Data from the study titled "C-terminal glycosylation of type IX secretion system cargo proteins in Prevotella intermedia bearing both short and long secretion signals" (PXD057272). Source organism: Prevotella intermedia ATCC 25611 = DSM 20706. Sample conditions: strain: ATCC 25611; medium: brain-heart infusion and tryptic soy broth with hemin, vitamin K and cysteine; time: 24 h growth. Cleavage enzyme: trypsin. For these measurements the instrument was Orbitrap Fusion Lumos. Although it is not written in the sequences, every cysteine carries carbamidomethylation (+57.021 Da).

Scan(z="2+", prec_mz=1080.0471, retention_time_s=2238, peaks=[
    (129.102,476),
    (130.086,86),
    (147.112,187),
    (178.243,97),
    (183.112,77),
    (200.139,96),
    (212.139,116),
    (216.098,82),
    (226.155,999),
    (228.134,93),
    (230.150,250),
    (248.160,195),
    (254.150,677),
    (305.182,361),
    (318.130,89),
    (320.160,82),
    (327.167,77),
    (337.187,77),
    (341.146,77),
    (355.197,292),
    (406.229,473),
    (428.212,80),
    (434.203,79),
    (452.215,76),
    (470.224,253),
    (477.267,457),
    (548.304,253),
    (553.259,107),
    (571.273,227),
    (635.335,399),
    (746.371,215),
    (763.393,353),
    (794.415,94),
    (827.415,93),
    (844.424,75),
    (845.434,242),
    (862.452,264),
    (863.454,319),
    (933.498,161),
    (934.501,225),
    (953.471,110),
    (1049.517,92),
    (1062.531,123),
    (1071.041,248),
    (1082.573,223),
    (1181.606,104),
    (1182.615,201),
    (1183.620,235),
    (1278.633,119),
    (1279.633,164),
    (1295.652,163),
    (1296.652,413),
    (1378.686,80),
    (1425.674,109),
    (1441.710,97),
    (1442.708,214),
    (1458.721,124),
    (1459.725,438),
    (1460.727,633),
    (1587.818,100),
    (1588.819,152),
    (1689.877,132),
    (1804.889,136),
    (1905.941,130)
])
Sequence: not identified
Measured neutral mass: 2158.080 Da